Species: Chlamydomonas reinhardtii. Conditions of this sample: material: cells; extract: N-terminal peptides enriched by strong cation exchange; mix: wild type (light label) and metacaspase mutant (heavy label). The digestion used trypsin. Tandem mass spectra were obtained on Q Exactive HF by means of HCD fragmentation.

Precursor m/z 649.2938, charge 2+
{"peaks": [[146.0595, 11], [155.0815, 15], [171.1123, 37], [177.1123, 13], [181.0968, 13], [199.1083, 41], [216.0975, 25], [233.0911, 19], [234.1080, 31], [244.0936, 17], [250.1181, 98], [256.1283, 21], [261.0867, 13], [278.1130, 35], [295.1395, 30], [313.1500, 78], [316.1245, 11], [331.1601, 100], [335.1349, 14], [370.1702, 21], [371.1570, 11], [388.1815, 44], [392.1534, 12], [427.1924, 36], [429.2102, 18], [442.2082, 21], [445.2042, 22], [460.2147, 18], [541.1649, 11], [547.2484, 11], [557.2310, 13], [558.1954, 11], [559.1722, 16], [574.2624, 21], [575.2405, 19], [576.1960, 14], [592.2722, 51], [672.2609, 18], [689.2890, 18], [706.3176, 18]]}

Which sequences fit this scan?
- NYGGSNIFGGPTN (confidence 99%)

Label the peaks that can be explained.
y2 (234.1080), y3 (331.1601), y4 (388.1815), y5 (445.2042), y6 (592.2722), b2 (278.1130), b3 (335.1349), b4 (392.1534), b7 (706.3176), y2-H2O (216.0975), y3-H2O (313.1500), y4-H2O (370.1702), y4-NH3 (371.1570), y5-H2O (427.1924), y6-H2O (574.2624), y6-NH3 (575.2405), b2-NH3 (261.0867), b7-NH3 (689.2890), a2 (250.1181), int(GP) (155.0815), int(PT-CO) (171.1123), int(PT-H2O) (181.0968), int(PT) (199.1083), int(GPT) (256.1283), int(GGSN) (316.1245)

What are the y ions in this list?
y2, y3, y4, y5 and y6.

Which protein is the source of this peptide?
Uncharacterized protein (CHLRE_08g367550v5, A0A2K3DGZ5), residues 115 to 127.

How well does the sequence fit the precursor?
From the calculated m/z, 649.2940, an error of -0.3 ppm follows.

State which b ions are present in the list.
b2, b3, b4 and b7.